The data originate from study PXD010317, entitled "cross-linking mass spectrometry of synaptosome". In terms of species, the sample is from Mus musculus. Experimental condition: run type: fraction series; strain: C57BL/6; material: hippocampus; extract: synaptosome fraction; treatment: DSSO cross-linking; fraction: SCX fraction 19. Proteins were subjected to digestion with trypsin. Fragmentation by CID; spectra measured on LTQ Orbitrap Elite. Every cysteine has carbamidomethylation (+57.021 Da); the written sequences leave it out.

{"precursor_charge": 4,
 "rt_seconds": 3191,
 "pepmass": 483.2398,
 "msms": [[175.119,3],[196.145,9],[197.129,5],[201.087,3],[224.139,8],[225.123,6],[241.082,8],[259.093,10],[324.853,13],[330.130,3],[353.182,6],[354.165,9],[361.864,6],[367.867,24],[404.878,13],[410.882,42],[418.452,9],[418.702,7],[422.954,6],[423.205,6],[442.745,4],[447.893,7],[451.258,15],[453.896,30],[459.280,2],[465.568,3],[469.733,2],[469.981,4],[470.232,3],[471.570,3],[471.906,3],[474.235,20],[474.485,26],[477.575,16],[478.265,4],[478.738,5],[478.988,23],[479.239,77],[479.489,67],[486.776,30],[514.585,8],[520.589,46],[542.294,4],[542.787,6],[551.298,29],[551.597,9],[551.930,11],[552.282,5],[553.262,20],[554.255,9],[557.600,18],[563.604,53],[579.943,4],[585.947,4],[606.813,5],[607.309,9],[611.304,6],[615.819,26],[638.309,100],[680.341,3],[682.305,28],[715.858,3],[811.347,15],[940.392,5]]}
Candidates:
#1 QLEEAEEEASRAQAGRR: 0.99
Mass error: +0.0 ppm; Matched intensity: 55%; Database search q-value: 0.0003; Protein's organism: Mus musculus; Observed mass: 1928.930 Da; Stretches of unproven order: Q1-L2, S10-Q13, A14-R16
Peak annotations:
- y1+, 175.119
- internal EA, 201.087
- b2-H2O+, 224.139
- b2-NH3+, 225.123
- internal EE-H2O, 241.082
- internal EE, 259.093
- y9+++, 324.853
- internal EEA, 330.130
- b3-H2O+, 353.182
- b3-NH3+, 354.165
- y10+++, 367.867
- y11+++, 410.882
- y15++++, 422.954
- y15++++ 13C, 423.205
- y8-NH3++, 442.745
- y8++, 451.258
- y12+++, 453.896
- y4+, 459.280
- y13+++, 477.575
- y9-NH3++, 478.265
- precursor-H2O++++, 478.738
- precursor-NH3++++, 478.988
- y9++, 486.776
- y14+++, 520.589
- y10-H2O++, 542.294
- y10-NH3++, 542.787
- y10++, 551.298
- b5-H2O+, 553.262
- y15+++, 563.604
- b16+++, 585.947
- y11-H2O++, 606.813
- y11-NH3++, 607.309
- y11++, 615.819
- y12++, 680.341
- b6-H2O+, 682.305
- y13++, 715.858
- b7-H2O+, 811.347
- b8-H2O+, 940.392